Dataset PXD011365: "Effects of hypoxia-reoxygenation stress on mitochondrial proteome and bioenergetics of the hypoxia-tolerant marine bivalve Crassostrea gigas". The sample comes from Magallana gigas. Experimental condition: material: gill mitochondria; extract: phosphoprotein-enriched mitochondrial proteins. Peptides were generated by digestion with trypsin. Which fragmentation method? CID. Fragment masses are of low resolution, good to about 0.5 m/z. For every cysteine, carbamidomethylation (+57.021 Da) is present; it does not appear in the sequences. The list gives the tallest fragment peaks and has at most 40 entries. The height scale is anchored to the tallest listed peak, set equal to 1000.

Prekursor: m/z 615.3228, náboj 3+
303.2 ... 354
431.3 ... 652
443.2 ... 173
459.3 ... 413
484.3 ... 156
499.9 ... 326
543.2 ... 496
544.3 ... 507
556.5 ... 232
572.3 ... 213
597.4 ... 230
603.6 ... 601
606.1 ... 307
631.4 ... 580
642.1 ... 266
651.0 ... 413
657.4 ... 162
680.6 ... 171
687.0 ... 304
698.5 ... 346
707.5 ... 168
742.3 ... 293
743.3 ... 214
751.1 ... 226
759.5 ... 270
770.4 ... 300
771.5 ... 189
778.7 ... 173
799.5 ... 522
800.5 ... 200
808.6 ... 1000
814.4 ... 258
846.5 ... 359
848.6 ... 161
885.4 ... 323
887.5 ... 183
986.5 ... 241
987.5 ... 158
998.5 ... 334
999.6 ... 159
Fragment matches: y2 = 303.2 | y3 = 431.3 | y4 = 544.3 | y5 = 631.4 | y6 = 759.5 | y7 = 846.5 | y13 2+ = 687.0 | y14 2+ = 751.1 | y15 2+ = 808.6 | b8 = 814.4 | b9 = 885.4 | b9 2+ = 443.2 | b10 = 998.5 | b10 2+ = 499.9 | b13 2+ = 651.0 | b14 2+ = 707.5 | b14-H2O 2+ = 698.5 | b5 or b11 2+ = 543.2 | b10 iso1 = 999.6
Hits:
- DLDQASLAAISQSLQQR (99%)
Molecular formula: C76H130N24O29
Explained intensity: 57%
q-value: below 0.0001